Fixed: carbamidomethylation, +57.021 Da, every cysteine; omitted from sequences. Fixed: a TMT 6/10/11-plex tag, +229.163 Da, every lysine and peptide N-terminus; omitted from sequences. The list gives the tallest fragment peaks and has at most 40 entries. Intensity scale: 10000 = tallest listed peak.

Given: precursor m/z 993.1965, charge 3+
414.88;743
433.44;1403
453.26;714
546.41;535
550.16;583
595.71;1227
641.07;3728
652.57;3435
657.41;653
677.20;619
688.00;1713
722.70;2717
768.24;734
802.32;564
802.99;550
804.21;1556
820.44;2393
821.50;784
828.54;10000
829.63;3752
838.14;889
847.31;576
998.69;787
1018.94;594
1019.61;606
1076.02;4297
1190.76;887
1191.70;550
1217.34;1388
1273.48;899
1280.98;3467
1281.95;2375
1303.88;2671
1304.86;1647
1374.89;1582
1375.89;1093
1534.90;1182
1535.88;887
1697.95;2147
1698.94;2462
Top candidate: AVQEYPCLIACYPNAGLPNALGK
How sure: 99%
PTMs: only the fixed ones | Error: +2.3 ppm | Matched intensity: 88% | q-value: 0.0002 | Source protein: Methionine synthase (PAPYR_5128, A0ABQ8UIL1) | Residues: 262-284 | Species: Paratrimastix pyriformis | Measured neutral mass: 2976.568 Da
Ion assignments: 433.44 y2, 546.41 y3, 828.54 y6, 414.88 y6²⁺, 998.69 y8, 1280.98 y11, 641.07 y11²⁺, 722.70 y12²⁺, 838.14 y14²⁺, 657.41 b4, 820.44 b5, 1190.76 b8, 1303.88 b9, 652.57 b9²⁺, 1374.89 b10, 688.00 b10²⁺, 1534.90 b11, 768.24 b11²⁺, 1697.95 b12, 1018.94 b16²⁺, 1076.02 b17²⁺, 1273.48 b21²⁺, 821.50 b5 13C, 829.63 y6 13C, 1191.70 b8 13C, 1281.95 y11 13C, 1304.86 b9 13C, 1375.89 b10 13C, 1535.88 b11 13C, 1698.94 b12 13C

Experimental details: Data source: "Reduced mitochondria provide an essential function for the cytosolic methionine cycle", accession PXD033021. Species of origin: Paratrimastix pyriformis. Recorded for this sample: material: cells; tmt channels: differential centrifugation subcellular fractions (LOPIT). Enzyme used for proteolysis: trypsin. Acquisition: CID on Orbitrap Fusion. Fragments were measured at unit resolution, so match them within 0.5 m/z.